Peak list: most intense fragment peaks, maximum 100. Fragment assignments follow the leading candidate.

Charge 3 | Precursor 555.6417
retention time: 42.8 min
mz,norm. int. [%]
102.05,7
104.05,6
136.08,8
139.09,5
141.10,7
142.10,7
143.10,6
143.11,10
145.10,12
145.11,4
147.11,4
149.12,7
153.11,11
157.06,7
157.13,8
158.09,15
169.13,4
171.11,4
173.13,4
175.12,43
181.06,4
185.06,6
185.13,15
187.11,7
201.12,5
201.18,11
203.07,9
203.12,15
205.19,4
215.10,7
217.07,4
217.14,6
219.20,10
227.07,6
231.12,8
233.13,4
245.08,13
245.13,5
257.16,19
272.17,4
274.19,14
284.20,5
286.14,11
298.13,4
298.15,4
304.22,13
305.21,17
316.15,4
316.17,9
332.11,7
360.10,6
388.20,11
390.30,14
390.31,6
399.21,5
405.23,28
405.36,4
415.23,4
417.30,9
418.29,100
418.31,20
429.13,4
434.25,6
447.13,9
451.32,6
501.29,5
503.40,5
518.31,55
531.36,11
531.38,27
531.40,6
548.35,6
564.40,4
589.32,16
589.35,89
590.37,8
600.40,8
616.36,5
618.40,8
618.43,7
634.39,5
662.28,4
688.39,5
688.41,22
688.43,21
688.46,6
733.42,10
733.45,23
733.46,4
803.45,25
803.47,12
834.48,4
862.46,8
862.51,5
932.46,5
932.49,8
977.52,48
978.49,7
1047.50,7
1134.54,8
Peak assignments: 175.12 is y1 +R, 274.19 is y2 +V, 405.23 is y3 +M, 203.12 is y3^2, 518.31 is y4 +L, 589.35 is y5 +A, 688.41 is y6 +V, 803.45 is y7 +D, 932.49 is y8 +E, 1047.50 is y9 +D, 1134.54 is y10 +S, 418.29 is b1 +[iTRAQ8plex]-L, 531.38 is b2 +L, 733.45 is b4 +SD, 977.52 is b6 +ED, 158.09 is y1-NH3, 257.16 is y2-NH3, 388.20 is y3-NH3, 501.29 is y4-NH3, 600.40 is b3-H2O, 390.30 is a1, 503.40 is a2, 157.13 is int AL-CO, 173.13 is int LS-CO, 185.06 is int SD-H2O, 185.13 is int AL, 187.11 is int DV-CO, 201.12 is int LS, 203.07 is int SD, 215.10 is int DV, 227.07 is int DE-H2O, 231.12 is int MV, 245.08 is int DE, 284.20 is int VAL, 286.14 is int DVA, 316.15 is int LSD, 332.11 is int SDE, 102.05 is immonium E, 104.05 is immonium M
Likeliest peptide: [iTRAQ8plex]-LLSDEDVALMVR, firm
Modifications: an iTRAQ 8-plex tag on the N-terminus
Monoisotopic mass: 1663.9122 Da
Matched intensity: 62%
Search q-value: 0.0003
Protein match: Neutrophil cytosolic factor 4 (FAM151B, A0ABI8AB94)
Residues: 332-343
Precursor neutral mass: 1663.903 Da
Stretches of unproven order: none

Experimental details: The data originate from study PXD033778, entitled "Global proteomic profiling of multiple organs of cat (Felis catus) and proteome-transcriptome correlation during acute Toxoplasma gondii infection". The biological source of the sample is Felis catus. Experimental condition: time: 7 days post-infection. Cleavage enzyme: trypsin. Acquisition was done on TripleTOF 5600.